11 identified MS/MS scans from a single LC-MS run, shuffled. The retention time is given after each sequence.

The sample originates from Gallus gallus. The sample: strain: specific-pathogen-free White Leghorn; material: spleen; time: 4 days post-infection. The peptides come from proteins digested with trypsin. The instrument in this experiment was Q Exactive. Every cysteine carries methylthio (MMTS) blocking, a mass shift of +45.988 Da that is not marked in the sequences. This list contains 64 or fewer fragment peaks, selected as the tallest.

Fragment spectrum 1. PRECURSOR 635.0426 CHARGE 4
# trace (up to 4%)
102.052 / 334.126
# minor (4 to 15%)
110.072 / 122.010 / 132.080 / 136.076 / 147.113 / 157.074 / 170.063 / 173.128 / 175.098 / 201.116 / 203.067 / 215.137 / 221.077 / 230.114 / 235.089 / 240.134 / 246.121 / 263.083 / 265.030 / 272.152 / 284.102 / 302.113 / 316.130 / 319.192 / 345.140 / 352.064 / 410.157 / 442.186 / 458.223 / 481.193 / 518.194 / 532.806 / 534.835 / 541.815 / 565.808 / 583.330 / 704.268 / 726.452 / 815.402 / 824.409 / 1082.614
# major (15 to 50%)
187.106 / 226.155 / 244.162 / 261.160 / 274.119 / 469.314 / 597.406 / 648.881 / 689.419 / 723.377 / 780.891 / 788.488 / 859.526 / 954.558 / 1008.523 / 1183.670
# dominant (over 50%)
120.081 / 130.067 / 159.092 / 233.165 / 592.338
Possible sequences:
1) WSWEDWSDCLTQDLEKPKPK (prob. 0.99)
Matched peaks: 147.113 is y1 | 469.314 is y4 | 597.406 is y5 | 726.452 is y6 | 954.558 is y8 | 1082.614 is y9 | 541.815 is y9^2+ | 1183.670 is y10 | 592.338 is y10^2+ | 648.881 is y11^2+ | 723.377 is y12^2+ | 780.891 is y13^2+ | 824.409 is y14^2+ | 274.119 is b2 | 704.268 is b5 | 226.155 is y2-18 | 532.806 is y9-18^2+ | 583.330 is y10-18^2+ | 815.402 is y14-18^2+ | 442.186 is b3-18 | 246.121 is a2 | 203.067 is int. SD | 215.137 is int. LT | 230.114 is int. TQ | 265.030 is int. DC | 302.113 is int. DW | 316.130 is int. WE | 345.140 is int. TQD | 352.064 is int. SDC | 458.223 is int. LTQD | 159.092 is immonium W
Further peaks fit a co-eluting peptide: FLCAVGTVLTAK/2 at m/z 634.84, with 261.160 is b2 | 410.157 is b3 | 481.193 is b4 | 689.419 is y7 | 788.488 is y8 | 859.526 is y9 | 1008.523 is y10
Eluted at 153.5 min

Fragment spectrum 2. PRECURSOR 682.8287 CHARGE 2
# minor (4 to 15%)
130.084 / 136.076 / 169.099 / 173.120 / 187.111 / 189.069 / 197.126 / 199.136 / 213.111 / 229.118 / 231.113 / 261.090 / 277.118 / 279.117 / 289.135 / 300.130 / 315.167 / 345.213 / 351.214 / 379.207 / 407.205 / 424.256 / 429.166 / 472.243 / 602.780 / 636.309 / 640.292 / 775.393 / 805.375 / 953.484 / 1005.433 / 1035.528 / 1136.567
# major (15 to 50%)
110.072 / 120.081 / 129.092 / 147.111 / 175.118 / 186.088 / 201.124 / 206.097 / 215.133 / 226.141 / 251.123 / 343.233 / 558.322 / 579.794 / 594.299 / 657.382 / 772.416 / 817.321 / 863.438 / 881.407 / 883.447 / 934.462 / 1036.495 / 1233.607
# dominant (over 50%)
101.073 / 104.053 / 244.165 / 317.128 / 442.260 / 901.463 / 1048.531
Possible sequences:
1) MGQFEDVSQVPK (prob. 0.99)
Matched peaks: 147.111 is y1 | 244.165 is y2 | 343.233 is y3 | 558.322 is y5 | 657.382 is y6 | 772.416 is y7 | 901.463 is y8 | 1048.531 is y9 | 1233.607 is y11 | 189.069 is b2 | 317.128 is b3 | 130.084 is y1-17 | 883.447 is y8-18 | 579.794 is y10-18^2+ | 289.135 is a3 | 186.088 is int. GQ | 197.126 is int. VP | 277.118 is int. FE | 315.167 is int. VSQ | 104.053 is immonium M | 120.081 is immonium F
Eluted at 68.0 min

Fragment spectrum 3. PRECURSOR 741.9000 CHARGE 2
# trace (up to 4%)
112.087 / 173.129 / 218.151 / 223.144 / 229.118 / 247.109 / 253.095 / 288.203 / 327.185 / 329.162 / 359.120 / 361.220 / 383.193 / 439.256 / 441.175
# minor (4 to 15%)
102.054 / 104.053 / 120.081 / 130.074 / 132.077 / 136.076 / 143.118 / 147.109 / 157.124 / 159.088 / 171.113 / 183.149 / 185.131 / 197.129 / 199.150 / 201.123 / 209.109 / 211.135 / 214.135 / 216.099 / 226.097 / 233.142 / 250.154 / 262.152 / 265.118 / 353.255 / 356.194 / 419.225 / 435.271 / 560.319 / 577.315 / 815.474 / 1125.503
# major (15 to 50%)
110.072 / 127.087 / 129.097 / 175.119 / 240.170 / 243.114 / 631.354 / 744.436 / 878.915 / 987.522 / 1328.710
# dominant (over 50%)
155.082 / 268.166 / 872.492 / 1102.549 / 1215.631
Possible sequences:
1) GPLLDDGALAQAVSR (prob. 0.99)
Matched peaks: 175.119 is y1 | 262.152 is y2 | 361.220 is y3 | 560.319 is y5 | 631.354 is y6 | 744.436 is y7 | 815.474 is y8 | 872.492 is y9 | 987.522 is y10 | 1102.549 is y11 | 1215.631 is y12 | 1328.710 is y13 | 155.082 is b2 | 268.166 is b3 | 250.154 is b3-18 | 127.087 is a2 | 240.170 is a3 | 143.118 is int. AV-28 | 171.113 is int. AV | 201.123 is int. LD-28 | 229.118 is int. LD | 359.120 is int. DDGA | 439.256 is int. PLLD | 112.087 is immonium R-17
Eluted at 102.1 min

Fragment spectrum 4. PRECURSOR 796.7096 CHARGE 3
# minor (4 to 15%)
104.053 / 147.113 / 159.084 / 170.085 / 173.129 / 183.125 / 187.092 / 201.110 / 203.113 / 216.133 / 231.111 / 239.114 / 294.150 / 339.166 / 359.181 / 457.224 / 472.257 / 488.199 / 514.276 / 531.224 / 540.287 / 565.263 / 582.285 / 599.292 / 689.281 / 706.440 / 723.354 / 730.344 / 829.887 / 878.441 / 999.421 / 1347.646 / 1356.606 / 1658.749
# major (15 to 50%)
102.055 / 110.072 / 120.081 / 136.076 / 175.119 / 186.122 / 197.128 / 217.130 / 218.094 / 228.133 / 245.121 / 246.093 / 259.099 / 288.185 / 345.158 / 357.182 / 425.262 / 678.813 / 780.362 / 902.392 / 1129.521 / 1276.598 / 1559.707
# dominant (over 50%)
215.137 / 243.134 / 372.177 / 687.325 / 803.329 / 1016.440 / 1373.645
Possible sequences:
1) LEEINMVGEPFLNVNCDHLR (prob. 0.99)
Matched peaks: 175.119 is y1 | 425.262 is y3 | 540.287 is y4 | 689.281 is y5 | 803.329 is y6 | 902.392 is y7 | 1016.440 is y8 | 1129.521 is y9 | 565.263 is y9^2+ | 1276.598 is y10 | 1373.645 is y11 | 687.325 is y11^2+ | 1559.707 is y13 | 780.362 is y13^2+ | 829.887 is y14^2+ | 243.134 is b2 | 372.177 is b3 | 730.344 is b6 | 999.421 is y8-17 | 1356.606 is y11-17 | 678.813 is y11-17^2+ | 582.285 is b5-17 | 215.137 is a2 | 218.094 is int. NM-28 | 228.133 is int. IN | 246.093 is int. NM | 345.158 is int. NMV | 472.257 is int. PFLN | 102.055 is immonium E | 104.053 is immonium M | 110.072 is immonium H | 120.081 is immonium F
Eluted at 140.8 min

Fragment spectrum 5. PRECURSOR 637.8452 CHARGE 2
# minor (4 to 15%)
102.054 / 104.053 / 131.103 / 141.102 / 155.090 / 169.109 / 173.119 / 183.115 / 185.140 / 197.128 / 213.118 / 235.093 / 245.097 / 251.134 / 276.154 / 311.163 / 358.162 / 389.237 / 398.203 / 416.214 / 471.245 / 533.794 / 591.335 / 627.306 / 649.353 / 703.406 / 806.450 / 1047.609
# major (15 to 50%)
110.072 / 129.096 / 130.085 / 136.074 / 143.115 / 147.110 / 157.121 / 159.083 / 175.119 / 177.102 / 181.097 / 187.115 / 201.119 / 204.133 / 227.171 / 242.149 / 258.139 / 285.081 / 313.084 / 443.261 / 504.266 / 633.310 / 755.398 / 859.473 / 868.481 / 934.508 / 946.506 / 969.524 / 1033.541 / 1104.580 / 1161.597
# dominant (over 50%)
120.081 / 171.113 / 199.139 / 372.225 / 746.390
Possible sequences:
1) LGASSLLEDIEK (prob. 0.99)
Matched peaks: 147.110 is y1 | 276.154 is y2 | 389.237 is y3 | 504.266 is y4 | 633.310 is y5 | 746.390 is y6 | 859.473 is y7 | 946.506 is y8 | 1033.541 is y9 | 1104.580 is y10 | 1161.597 is y11 | 171.113 is b2 | 242.149 is b3 | 416.214 is b5 | 130.085 is y1-17 | 398.203 is b5-18 | 358.162 is int. LED | 471.245 is int. LLED | 102.054 is immonium E
Eluted at 115.5 min

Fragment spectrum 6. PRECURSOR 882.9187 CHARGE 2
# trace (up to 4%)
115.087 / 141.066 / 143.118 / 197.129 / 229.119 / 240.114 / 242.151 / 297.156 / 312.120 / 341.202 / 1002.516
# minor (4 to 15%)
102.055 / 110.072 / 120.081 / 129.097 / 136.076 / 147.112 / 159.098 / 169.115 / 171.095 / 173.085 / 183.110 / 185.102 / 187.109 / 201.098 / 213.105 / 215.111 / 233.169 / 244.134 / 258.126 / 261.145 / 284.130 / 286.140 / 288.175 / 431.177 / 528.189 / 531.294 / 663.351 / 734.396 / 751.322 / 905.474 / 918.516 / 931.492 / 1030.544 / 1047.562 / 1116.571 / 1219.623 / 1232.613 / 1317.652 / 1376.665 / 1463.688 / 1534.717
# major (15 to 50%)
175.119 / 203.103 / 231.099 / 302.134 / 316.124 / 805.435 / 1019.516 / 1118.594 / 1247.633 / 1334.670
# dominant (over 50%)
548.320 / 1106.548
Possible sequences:
1) TEAEDLSNELDPYIR (prob. 0.99)
Matched peaks: 175.119 is y1 | 548.320 is y4 | 663.351 is y5 | 905.474 is y7 | 1019.516 is y8 | 1106.548 is y9 | 1219.623 is y10 | 1334.670 is y11 | 1463.688 is y12 | 1534.717 is y13 | 231.099 is b2 | 302.134 is b3 | 431.177 is b4 | 531.294 is y4-17 | 1317.652 is y11-17 | 528.189 is b5-18 | 203.103 is a2 | 229.119 is int. DL | 102.055 is immonium E | 136.076 is immonium Y
Eluted at 114.7 min

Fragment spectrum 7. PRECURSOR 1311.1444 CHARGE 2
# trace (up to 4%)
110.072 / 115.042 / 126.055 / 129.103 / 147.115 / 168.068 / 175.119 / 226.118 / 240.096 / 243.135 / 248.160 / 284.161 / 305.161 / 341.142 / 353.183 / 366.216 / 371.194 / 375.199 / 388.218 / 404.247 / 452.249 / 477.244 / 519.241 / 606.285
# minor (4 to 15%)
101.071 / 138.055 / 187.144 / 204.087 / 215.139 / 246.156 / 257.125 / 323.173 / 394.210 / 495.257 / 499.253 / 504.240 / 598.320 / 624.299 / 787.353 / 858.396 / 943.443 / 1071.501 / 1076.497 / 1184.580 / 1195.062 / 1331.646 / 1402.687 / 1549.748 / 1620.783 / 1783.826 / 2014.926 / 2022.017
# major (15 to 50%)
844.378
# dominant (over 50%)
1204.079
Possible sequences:
1) TLPPQATEYAFAFIQVPQDEEAR (prob. 0.99)
Matched peaks: 175.119 is y1 | 246.156 is y2 | 375.199 is y3 | 504.240 is y4 | 844.378 is y7 | 943.443 is y8 | 1071.501 is y9 | 1184.580 is y10 | 1331.646 is y11 | 1402.687 is y12 | 1549.748 is y13 | 1620.783 is y14 | 1204.079 is y21^2+ | 215.139 is b2 | 1195.062 is y21-18^2+ | 187.144 is a2 | 226.118 is int. PQ | 323.173 is int. PPQ | 341.142 is int. PQD | 394.210 is int. PPQA | 495.257 is int. PPQAT | 624.299 is int. PPQATE | 101.071 is immonium Q
Eluted at 145.1 min

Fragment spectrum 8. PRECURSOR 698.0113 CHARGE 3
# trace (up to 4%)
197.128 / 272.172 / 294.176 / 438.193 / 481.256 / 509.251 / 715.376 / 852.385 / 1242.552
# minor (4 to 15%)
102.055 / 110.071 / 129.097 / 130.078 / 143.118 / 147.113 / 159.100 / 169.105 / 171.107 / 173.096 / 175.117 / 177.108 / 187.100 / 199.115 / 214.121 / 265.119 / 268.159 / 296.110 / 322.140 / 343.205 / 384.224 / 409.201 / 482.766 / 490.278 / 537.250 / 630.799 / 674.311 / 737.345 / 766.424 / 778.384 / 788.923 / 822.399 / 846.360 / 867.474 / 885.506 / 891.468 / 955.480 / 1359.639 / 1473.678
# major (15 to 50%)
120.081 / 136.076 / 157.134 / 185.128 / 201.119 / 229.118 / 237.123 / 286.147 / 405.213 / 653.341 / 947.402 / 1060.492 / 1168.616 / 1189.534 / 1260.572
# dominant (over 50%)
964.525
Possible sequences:
1) LATYGINVAELTGDHQLCK (prob. 0.99)
Matched peaks: 147.113 is y1 | 296.110 is y2 | 537.250 is y4 | 674.311 is y5 | 846.360 is y7 | 947.402 is y8 | 1060.492 is y9 | 1189.534 is y10 | 1260.572 is y11 | 1359.639 is y12 | 1473.678 is y13 | 737.345 is y13^2+ | 822.399 is y15^2+ | 185.128 is b2 | 778.384 is b15^2+ | 1242.552 is y11-18 | 715.376 is b7-18 | 157.134 is a2 | 322.140 is int. TYG | 384.224 is int. GINV | 102.055 is immonium E | 110.071 is immonium H | 136.076 is immonium Y
Eluted at 124.5 min

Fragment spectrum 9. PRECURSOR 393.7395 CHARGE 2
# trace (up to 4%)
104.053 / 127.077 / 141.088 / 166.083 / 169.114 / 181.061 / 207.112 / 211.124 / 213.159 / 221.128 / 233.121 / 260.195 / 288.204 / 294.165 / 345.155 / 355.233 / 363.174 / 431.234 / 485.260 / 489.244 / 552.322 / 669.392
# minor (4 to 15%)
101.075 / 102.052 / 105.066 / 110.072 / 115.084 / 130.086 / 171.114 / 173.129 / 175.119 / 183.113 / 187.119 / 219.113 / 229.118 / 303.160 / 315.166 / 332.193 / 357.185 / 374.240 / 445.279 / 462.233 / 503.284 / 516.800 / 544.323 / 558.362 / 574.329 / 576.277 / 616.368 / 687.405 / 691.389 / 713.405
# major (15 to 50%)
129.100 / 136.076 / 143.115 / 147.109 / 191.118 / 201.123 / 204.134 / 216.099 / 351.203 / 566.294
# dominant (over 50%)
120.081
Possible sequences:
1) VEILQGK (prob. 0.99)
Matched peaks: 204.134 is y2 | 332.193 is y3 | 445.279 is y4 | 558.362 is y5 | 687.405 is y6 | 229.118 is b2 | 130.086 is y1-17 | 315.166 is y3-17 | 669.392 is y6-18 | 201.123 is a2
Eluted at 40.9 min

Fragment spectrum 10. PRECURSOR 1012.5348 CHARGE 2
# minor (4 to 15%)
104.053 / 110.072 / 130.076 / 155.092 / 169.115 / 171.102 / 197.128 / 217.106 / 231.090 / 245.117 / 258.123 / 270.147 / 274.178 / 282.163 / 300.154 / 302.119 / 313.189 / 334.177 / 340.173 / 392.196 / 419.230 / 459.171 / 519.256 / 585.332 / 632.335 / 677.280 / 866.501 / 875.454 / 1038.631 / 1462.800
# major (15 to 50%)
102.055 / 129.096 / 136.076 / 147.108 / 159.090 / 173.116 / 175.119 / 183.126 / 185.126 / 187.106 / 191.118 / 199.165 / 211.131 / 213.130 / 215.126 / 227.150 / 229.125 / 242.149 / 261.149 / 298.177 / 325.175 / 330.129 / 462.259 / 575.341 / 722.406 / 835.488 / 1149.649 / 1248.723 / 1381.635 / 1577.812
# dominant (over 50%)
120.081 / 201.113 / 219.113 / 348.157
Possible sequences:
1) FAEVDDVVNSILFLLSDK (prob. 0.99)
Matched peaks: 462.259 is y4 | 575.341 is y5 | 722.406 is y6 | 835.488 is y7 | 1149.649 is y10 | 1248.723 is y11 | 1462.800 is y13 | 1577.812 is y14 | 219.113 is b2 | 348.157 is b3 | 677.280 is b6 | 245.117 is y2-17 | 191.118 is a2 | 300.154 is int. AEV | 313.189 is int. VVN | 330.129 is int. VDD | 459.171 is int. EVDD | 102.055 is immonium E | 120.081 is immonium F
Eluted at 172.2 min

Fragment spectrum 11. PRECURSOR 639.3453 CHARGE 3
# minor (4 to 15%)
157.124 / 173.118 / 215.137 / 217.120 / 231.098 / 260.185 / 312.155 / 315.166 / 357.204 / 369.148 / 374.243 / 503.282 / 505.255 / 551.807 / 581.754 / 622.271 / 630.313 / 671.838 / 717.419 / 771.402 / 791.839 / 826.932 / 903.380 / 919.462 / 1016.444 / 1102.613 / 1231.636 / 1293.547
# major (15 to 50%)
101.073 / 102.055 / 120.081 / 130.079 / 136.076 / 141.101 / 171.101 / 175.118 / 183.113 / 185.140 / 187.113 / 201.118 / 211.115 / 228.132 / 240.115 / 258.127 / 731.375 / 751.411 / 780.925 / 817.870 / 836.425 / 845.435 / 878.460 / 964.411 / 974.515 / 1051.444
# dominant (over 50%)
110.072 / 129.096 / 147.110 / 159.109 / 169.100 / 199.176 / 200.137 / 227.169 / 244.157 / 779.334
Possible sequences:
1) LLEVTEEKEQTLENLK (prob. 0.99)
Matched peaks: 147.110 is y1 | 374.243 is y3 | 503.282 is y4 | 717.419 is y6 | 974.515 is y8 | 1102.613 is y9 | 551.807 is y9^2+ | 1231.636 is y10 | 731.375 is y12^2+ | 780.925 is y13^2+ | 845.435 is y14^2+ | 671.838 is y11-18^2+ | 836.425 is y14-18^2+ | 102.055 is immonium E
Further peaks fit a co-eluting peptide: NLSGQPNFPCR/2 at m/z 639.79, with 175.118 is y1 | 228.132 is b2 | 315.166 is b3 | 779.334 is y6 | 964.411 is y8 | 1051.444 is y9
Eluted at 80.5 min